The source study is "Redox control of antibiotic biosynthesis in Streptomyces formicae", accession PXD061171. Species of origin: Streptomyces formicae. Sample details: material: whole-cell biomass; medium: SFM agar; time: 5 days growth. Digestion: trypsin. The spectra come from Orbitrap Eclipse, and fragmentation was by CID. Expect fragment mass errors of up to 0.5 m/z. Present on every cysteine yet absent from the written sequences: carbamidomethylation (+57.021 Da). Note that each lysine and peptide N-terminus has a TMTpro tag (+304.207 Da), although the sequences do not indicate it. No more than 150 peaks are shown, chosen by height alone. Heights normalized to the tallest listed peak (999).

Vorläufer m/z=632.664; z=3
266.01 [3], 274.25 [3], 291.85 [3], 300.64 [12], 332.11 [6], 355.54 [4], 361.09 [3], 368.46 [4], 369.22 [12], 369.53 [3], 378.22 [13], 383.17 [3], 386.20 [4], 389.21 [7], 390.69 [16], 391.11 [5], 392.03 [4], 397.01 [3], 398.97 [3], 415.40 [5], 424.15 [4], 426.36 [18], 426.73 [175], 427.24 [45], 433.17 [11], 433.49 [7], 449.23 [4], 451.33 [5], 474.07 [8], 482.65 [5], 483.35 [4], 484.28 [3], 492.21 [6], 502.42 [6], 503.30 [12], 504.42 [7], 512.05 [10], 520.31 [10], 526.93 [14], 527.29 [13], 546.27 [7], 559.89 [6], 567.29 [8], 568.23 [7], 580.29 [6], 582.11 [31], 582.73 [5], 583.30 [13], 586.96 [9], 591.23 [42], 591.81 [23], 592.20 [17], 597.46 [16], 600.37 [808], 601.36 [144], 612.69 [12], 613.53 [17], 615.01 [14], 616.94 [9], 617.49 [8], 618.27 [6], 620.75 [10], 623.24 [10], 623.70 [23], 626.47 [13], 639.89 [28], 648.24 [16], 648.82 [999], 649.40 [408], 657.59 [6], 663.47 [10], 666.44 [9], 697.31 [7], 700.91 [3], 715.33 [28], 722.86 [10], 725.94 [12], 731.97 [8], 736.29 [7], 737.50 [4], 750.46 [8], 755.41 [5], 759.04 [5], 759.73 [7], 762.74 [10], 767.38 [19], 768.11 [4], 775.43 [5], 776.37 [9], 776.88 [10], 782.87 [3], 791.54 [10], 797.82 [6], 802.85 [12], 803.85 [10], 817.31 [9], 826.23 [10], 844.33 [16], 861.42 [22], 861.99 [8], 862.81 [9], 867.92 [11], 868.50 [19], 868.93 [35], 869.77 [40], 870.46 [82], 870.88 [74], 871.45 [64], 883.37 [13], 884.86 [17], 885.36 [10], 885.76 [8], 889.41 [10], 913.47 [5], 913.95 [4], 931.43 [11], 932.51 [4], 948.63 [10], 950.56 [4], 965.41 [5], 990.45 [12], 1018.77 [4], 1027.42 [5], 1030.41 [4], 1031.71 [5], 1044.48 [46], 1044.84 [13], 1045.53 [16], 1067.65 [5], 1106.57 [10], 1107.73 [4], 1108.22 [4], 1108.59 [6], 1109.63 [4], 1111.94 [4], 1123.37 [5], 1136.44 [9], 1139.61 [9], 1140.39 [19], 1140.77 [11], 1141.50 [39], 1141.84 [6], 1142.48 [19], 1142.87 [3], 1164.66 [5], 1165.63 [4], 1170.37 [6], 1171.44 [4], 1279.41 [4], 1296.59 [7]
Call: RFEDLSEDPGTVAR, near certain
Modified residues: only the fixed ones
Molecular formula: C75[13C]7H131N21[15N]2O28
Calculated mass: 1894.9709 Da
Matched intensity: 55%
From protein: Catalase (KY5_1531c, A0A291Q4C0)
Taxon: Streptomyces formicae
Ion assignments: y6 at 600.37, y7 at 715.33, y10 at 1044.48, b4++ at 426.73, b7++ at 591.81, b8++ at 648.82, b13++ at 861.42, y11-H2O at 1141.50, b8-H2O++ at 639.89, y6 M+1 at 601.36